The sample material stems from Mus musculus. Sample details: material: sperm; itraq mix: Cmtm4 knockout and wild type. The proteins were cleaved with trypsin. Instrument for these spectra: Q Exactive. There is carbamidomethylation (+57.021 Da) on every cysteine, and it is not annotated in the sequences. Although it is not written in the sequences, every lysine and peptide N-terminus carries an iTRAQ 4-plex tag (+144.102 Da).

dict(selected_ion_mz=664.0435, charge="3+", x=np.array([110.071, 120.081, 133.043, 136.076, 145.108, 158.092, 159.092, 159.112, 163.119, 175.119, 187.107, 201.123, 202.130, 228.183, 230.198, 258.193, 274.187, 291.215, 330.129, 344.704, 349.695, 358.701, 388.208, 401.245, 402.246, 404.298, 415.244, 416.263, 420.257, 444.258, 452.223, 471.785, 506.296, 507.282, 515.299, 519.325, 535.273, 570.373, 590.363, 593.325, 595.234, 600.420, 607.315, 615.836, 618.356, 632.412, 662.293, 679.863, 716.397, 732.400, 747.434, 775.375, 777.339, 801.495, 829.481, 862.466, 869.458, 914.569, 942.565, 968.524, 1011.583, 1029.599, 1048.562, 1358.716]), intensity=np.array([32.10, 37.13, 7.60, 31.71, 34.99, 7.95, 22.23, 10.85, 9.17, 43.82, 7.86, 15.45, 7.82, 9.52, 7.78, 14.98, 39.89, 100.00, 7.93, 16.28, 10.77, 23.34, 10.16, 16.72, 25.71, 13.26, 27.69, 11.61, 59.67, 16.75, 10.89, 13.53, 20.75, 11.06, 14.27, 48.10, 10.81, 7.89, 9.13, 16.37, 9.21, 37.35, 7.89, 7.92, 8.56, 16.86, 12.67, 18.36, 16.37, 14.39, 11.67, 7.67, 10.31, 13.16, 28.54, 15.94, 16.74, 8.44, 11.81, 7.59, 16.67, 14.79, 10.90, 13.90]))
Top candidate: RWQTLLSVDDLVEK, near certain
Elemental formula: C84[13C]6H148N22[15N]2O26
Protein match: N-acetylglucosamine-6-sulfatase (Gns, Q8BFR4)
Protein positions: 284-297
Order taken from the database: R1-T4
Fragment assignments: y1 (291.215); y2 (420.257); y3 (519.325); y4 (632.412); y5 (747.434); y6 (862.466); y8 (1048.562); b4 (716.397); b4++ (358.701); b5 (829.481); b5++ (415.244); b6 (942.565); b6++ (471.785); b7 (1029.599); b7++ (515.299); b10 (1358.716); b10++ (679.863); y1-NH3 (274.187); y2-H2O (402.246); b4-H2O++ (349.695); b7-H2O (1011.583); b7-H2O++ (506.296); a6 (914.569); int(SV-CO) (159.112); int(SV) (187.107); int(LS) (201.123); int(VDD) (330.129); immonium W (159.092); cleaved tag (145.108)